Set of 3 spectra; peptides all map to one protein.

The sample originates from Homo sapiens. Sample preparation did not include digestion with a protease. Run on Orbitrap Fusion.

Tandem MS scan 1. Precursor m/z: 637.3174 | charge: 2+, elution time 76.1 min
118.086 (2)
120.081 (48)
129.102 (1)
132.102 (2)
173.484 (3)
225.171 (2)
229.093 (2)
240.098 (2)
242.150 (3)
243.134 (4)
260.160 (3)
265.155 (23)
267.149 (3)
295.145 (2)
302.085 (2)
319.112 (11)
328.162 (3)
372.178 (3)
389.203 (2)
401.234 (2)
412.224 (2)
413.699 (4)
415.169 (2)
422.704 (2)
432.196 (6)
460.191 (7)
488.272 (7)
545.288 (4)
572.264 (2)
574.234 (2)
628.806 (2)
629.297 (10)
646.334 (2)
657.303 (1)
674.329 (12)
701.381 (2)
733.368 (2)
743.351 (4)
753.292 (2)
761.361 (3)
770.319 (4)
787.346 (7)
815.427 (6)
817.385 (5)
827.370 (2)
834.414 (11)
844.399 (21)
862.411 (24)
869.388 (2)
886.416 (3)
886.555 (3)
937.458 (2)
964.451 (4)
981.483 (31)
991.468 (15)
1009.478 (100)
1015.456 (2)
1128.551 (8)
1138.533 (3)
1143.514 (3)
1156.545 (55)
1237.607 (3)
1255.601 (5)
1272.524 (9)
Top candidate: RIMSGESTFFV, 99%
Identified fragments:
118.086 (2) y1
120.081 (48) imm F
129.102 (1) unassigned
132.102 (2) unassigned
173.484 (3) unassigned
225.171 (2) unassigned
229.093 (2) unassigned
240.098 (2) unassigned
242.150 (3) unassigned
243.134 (4) unassigned
260.160 (3) unassigned
265.155 (23) y2
267.149 (3) internal FF-CO
295.145 (2) internal FF
302.085 (2) unassigned
319.112 (11) unassigned
328.162 (3) unassigned
372.178 (3) b7-H2O++
389.203 (2) unassigned
401.234 (2) b3
412.224 (2) y3
413.699 (4) unassigned
415.169 (2) unassigned
422.704 (2) b8-H2O++
432.196 (6) unassigned
460.191 (7) unassigned
488.272 (7) unassigned
545.288 (4) b5
572.264 (2) unassigned
574.234 (2) unassigned
628.806 (2) p-NH3++
629.297 (10) unassigned
646.334 (2) a6
657.303 (1) b6-NH3
674.329 (12) b6
701.381 (2) unassigned
733.368 (2) a7
743.351 (4) b7-H2O
753.292 (2) unassigned
761.361 (3) b7
770.319 (4) unassigned
787.346 (7) unassigned
815.427 (6) unassigned
817.385 (5) unassigned
827.370 (2) unassigned
834.414 (11) a8
844.399 (21) b8-H2O
862.411 (24) b8
869.388 (2) unassigned
886.416 (3) unassigned
886.555 (3) unassigned
937.458 (2) unassigned
964.451 (4) unassigned
981.483 (31) a9
991.468 (15) b9-H2O
1009.478 (100) b9
1015.456 (2) unassigned
1128.551 (8) a10
1138.533 (3) b10-H2O
1143.514 (3) unassigned
1156.545 (55) b10
1237.607 (3) unassigned
1255.601 (5) unassigned
1272.524 (9) unassigned

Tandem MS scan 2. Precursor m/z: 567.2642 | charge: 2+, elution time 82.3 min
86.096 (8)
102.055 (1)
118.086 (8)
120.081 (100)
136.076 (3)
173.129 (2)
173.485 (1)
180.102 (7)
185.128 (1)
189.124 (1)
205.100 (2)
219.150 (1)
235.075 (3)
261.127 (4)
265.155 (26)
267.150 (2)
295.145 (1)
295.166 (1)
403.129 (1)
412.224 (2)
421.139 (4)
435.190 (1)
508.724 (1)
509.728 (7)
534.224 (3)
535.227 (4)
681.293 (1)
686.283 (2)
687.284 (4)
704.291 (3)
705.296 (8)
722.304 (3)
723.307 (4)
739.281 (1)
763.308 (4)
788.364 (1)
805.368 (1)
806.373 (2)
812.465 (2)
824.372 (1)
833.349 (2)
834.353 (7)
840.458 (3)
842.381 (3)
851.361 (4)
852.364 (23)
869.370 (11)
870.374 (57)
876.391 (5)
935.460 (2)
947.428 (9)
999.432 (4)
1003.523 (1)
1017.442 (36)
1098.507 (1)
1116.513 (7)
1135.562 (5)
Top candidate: IM[+15.9949]SGESTFFV, 99%
Identified fragments:
86.096 (8) imm L/I
102.055 (1) imm E
118.086 (8) y1
120.081 (100) imm F
136.076 (3) unassigned
173.129 (2) unassigned
173.485 (1) unassigned
180.102 (7) unassigned
185.128 (1) unassigned
189.124 (1) unassigned
205.100 (2) unassigned
219.150 (1) unassigned
235.075 (3) internal M[+15.9949]S
261.127 (4) b2
265.155 (26) y2
267.150 (2) internal FF-CO
295.145 (1) internal FF
295.166 (1) unassigned
403.129 (1) unassigned
412.224 (2) y3
421.139 (4) internal M[+15.9949]SGE
435.190 (1) unassigned
508.724 (1) unassigned
509.728 (7) unassigned
534.224 (3) b5
535.227 (4) unassigned
681.293 (1) unassigned
686.283 (2) unassigned
687.284 (4) unassigned
704.291 (3) b7-H2O
705.296 (8) unassigned
722.304 (3) b7
723.307 (4) unassigned
739.281 (1) unassigned
763.308 (4) unassigned
788.364 (1) unassigned
805.368 (1) b8-CH4SO
806.373 (2) unassigned
812.465 (2) unassigned
824.372 (1) unassigned
833.349 (2) unassigned
834.353 (7) unassigned
840.458 (3) unassigned
842.381 (3) unassigned
851.361 (4) b8-H2O
852.364 (23) unassigned
869.370 (11) b8
870.374 (57) unassigned
876.391 (5) unassigned
935.460 (2) unassigned
947.428 (9) unassigned
999.432 (4) unassigned
1003.523 (1) unassigned
1017.442 (36) unassigned
1098.507 (1) unassigned
1116.513 (7) unassigned
1135.562 (5) unassigned

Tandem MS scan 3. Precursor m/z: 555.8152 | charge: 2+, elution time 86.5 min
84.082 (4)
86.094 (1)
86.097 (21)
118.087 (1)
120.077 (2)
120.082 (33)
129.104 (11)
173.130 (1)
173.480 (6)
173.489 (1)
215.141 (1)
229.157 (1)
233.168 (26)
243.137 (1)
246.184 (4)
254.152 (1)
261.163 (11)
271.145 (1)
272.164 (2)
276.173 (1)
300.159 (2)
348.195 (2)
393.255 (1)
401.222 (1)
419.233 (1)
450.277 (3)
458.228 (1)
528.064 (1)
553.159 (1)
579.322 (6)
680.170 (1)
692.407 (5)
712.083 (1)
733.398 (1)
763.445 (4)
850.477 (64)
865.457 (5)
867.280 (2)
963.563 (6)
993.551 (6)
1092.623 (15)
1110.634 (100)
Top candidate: FLSALEGFKV, 99%
Identified fragments:
84.082 (4) imm K-NH3
86.094 (1) unassigned
86.097 (21) imm L/I
118.087 (1) y1
120.077 (2) unassigned
120.082 (33) imm F
129.104 (11) unassigned
173.130 (1) unassigned
173.480 (6) unassigned
173.489 (1) unassigned
215.141 (1) internal LE-CO
229.157 (1) y2-NH3
233.168 (26) a2
243.137 (1) internal LE
246.184 (4) y2
254.152 (1) internal LSA-H2O
261.163 (11) b2
271.145 (1) unassigned
272.164 (2) internal LSA
276.173 (1) internal FK
300.159 (2) internal LEG
348.195 (2) b3
393.255 (1) y3
401.222 (1) b4-H2O
419.233 (1) b4
450.277 (3) y4
458.228 (1) unassigned
528.064 (1) unassigned
553.159 (1) unassigned
579.322 (6) y5
680.170 (1) unassigned
692.407 (5) y6
712.083 (1) unassigned
733.398 (1) unassigned
763.445 (4) y7
850.477 (64) y8
865.457 (5) b8
867.280 (2) unassigned
963.563 (6) y9
993.551 (6) b9
1092.623 (15) unassigned
1110.634 (100) p

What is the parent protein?
DNA mismatch repair protein Msh6 (MSH6, P52701).

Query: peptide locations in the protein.
FLSALEGFKV (858-867), RIMSGESTFFV (1182-1192), IMSGESTFFV (1183-1192).

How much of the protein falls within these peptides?
They cover 21 of 1360 residues (2%).